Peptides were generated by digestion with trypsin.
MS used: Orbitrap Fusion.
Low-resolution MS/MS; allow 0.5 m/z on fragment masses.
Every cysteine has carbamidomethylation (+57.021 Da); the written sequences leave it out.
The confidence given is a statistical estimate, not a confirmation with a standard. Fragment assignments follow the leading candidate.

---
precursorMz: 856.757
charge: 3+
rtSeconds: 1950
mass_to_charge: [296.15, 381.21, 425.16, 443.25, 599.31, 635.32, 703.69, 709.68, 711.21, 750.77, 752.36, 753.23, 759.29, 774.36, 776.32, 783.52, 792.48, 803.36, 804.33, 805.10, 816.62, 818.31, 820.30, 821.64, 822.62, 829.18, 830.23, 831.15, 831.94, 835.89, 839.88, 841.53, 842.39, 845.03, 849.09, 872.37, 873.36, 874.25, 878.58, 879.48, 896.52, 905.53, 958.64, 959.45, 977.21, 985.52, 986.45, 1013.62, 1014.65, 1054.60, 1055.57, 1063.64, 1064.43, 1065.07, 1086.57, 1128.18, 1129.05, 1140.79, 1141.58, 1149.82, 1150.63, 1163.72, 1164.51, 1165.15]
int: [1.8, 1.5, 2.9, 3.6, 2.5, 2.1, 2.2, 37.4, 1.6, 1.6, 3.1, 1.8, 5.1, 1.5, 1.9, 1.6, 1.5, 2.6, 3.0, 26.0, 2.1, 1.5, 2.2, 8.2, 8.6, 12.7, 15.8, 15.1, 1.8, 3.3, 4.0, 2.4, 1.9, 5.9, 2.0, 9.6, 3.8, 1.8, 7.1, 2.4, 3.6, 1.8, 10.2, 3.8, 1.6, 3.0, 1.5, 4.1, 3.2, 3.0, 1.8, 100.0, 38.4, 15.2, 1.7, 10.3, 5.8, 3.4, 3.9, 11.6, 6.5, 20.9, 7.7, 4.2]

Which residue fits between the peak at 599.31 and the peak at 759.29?
The gap amounts to 159.98; the matching residue is cysteine (C) with carbamidomethylation at residue mass 160.03.

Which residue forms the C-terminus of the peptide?
Residue: lysine (K).

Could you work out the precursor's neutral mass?
2567.249 Da. Working: subtract the proton mass 1.00728 from the m/z, then multiply by 3.

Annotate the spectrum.
599.31 [y5], 759.29 [y6], 872.37 [y7], 829.18 [y14++], 878.58 [y15++], 958.64 [y16++], 1063.64 [y18++], 709.68 [y18+++], 1128.18 [y19++], 1163.72 [y20++], 443.25 [b4], 425.16 [b4-H2O], 635.32 [b6-H2O], 873.36 [y7 iso1]

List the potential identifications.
{"ELAEPLCVRPTSETIICSMYAK": "very high"}

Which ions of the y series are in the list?
y5, y6, y7, y14, y15, y16, y18, y19 and y20.